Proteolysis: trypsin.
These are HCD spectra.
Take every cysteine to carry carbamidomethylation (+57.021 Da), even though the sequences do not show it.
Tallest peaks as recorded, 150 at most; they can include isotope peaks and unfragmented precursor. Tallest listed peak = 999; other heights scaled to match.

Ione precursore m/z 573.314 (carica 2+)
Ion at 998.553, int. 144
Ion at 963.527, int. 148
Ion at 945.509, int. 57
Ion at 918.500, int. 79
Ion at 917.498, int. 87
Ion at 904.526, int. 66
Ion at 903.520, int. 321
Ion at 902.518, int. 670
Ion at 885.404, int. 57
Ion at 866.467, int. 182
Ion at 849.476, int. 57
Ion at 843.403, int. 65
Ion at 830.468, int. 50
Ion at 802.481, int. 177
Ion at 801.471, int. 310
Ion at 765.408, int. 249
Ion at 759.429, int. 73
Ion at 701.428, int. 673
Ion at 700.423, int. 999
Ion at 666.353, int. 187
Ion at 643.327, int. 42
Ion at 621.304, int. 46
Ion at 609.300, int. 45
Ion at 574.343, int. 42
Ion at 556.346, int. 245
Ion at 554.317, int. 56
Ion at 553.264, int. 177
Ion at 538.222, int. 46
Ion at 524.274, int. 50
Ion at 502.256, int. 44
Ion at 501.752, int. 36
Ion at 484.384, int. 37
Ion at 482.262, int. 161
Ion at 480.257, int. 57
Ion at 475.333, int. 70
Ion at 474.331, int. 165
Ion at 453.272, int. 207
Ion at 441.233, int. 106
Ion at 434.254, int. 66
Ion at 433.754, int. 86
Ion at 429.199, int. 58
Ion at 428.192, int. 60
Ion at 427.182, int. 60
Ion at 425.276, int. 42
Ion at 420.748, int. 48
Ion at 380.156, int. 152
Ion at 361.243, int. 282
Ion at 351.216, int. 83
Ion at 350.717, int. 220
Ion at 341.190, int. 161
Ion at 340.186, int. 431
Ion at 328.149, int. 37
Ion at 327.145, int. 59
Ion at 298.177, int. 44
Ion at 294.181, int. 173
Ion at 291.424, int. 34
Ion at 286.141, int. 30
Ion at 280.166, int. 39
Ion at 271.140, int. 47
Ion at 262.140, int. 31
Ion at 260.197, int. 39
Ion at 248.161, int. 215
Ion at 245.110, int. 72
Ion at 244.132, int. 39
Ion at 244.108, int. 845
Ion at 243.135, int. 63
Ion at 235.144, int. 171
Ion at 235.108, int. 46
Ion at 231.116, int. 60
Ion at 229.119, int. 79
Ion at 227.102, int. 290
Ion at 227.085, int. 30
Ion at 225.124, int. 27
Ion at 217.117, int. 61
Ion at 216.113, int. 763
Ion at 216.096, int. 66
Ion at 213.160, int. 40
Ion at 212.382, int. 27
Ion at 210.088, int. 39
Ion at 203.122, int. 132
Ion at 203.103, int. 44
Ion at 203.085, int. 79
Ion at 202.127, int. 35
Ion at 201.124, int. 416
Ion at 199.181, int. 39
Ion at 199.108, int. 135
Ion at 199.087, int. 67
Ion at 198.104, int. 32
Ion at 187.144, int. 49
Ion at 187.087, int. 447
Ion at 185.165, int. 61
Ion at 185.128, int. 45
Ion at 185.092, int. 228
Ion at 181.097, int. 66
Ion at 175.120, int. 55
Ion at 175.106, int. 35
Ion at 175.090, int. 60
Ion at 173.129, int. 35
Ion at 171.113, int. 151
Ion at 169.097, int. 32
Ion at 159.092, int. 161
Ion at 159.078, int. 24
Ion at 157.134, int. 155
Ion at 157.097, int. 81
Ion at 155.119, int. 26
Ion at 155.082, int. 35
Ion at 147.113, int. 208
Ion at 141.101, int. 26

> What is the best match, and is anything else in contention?
GWTTPEILTK
Est. probability: 0.99

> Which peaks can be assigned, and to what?
y1 = 147.113 | imm(W) = 159.092 | a2 = 216.113 | a2 isotope = 217.117 | b2 = 244.108 | b2 isotope = 245.110 | y2 = 248.161 | b3-H2O = 327.145 | internal TPE = 328.149 | internal PEI = 340.186 | internal PEI isotope = 341.190 | y6^2+ = 350.717 | y6^2+ isotope = 351.216 | y3 = 361.243 | b4-H2O = 428.192 | internal TTPE = 429.199 | internal TPEI = 441.233 | internal PEIL = 453.272 | y4 = 474.331 | y4 isotope = 475.333 | internal PEILT = 554.317 | y6 = 700.423 | y6 isotope = 701.428 | y7 = 801.471 | y7 isotope = 802.481 | y8 = 902.518 | y8 isotope = 903.520 | y8 2nd isotope = 904.526